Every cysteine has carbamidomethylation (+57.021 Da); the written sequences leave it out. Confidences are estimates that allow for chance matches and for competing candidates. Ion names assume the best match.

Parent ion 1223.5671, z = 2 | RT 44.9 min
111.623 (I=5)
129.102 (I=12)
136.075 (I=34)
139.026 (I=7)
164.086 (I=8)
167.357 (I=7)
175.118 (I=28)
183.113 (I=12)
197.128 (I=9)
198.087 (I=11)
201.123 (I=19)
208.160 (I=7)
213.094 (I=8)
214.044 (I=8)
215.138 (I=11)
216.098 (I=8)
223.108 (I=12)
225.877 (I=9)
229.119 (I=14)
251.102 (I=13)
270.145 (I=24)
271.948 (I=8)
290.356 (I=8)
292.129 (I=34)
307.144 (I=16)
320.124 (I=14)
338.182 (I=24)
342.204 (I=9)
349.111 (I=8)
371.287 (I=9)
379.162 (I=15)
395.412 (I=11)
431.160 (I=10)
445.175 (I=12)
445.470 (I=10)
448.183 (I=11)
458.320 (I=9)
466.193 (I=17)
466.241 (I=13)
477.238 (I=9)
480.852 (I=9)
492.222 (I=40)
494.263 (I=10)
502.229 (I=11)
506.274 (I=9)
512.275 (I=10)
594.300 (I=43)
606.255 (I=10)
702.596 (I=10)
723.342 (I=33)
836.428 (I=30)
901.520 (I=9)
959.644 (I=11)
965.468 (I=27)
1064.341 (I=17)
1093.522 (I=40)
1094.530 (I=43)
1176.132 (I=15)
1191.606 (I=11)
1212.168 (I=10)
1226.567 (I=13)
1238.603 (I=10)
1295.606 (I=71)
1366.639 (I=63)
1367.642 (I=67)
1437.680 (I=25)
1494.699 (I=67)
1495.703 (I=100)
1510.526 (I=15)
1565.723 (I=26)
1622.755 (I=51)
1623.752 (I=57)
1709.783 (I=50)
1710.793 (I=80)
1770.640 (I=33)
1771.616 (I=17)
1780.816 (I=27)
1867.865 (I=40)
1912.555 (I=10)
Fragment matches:
y1	175.12
y2	338.18
y3	466.24
y4	594.30
y5	723.34
y6	836.43
y7	965.47
y8	1093.52
y10	1295.61
y11	1366.64
y12	1437.68
y13	1494.70
y14	1565.72
y15	1622.76
y16	1709.78
y17	1780.82
y18	1867.87
b2	201.12
b2-H2O	183.11
b3-H2O	270.15
int QS-H2O	198.09
int QS	216.10
int SY-CO	223.11
int SY	251.10
int YQ	292.13
int SYQ	379.16
int SSYQ	466.19
int MQEL	502.23
imm. Y	136.08
y8 13C	1094.53
y11 13C	1367.64
y13 13C	1495.70
y15 13C	1623.75
y16 13C	1710.79
First choice: ISSYQSASGAGAAAMQELEQQYR
How sure: very strong
Molecular formula: C102H160N30O38S
Bond coverage: 18 of 22
Source protein: Aspartate-semialdehyde dehydrogenase (asd, A0AAD1BHK0)
Position in protein: 165-187
Observed mass: 2445.120 Da

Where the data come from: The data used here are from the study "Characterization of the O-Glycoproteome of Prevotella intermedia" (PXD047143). Organism(s): Prevotella intermedia ATCC 25611 = DSM 20706. Recorded for this sample: strain: ATCC 25611. Protease for the digest: trypsin. Note that the instrument was Orbitrap Fusion Lumos.